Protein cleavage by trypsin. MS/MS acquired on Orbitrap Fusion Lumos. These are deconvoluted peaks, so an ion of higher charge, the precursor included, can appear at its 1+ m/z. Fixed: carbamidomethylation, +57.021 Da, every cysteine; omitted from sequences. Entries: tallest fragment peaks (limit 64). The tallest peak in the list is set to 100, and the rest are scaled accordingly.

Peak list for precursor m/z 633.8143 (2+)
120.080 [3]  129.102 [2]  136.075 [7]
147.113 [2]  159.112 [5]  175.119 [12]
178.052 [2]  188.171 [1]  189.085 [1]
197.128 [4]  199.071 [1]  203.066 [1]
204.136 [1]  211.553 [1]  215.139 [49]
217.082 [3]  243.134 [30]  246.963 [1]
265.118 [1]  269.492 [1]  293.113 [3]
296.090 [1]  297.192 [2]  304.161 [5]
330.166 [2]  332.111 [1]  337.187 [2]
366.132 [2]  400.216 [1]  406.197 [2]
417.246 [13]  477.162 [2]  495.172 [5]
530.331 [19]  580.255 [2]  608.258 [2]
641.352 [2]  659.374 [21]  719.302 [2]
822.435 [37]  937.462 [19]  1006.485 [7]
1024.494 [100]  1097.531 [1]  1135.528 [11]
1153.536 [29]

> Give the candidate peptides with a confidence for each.
  LESDYEILER: 99%

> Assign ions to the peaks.
1024.494 -> y8 | 215.139 -> a2 | 822.435 -> y6 | 243.134 -> b2 | 1153.536 -> y9 | 659.374 -> y5 | 530.331 -> y4 | 937.462 -> y7 | 417.246 -> y3 | 175.119 -> y1 | 1135.528 -> y9-H2O | 1006.485 -> y8-H2O | 136.075 -> imm Y | 304.161 -> y2 | 495.172 -> internal ESDY | 293.113 -> internal YE | 217.082 -> internal ES | 608.258 -> b5 | 406.197 -> internal YEI | 330.166 -> b3 | 366.132 -> internal SDY | 203.066 -> internal SD | 265.118 -> internal YE-CO | 400.216 -> y3-NH3 | 332.111 -> internal ESD | 199.071 -> internal ES-H2O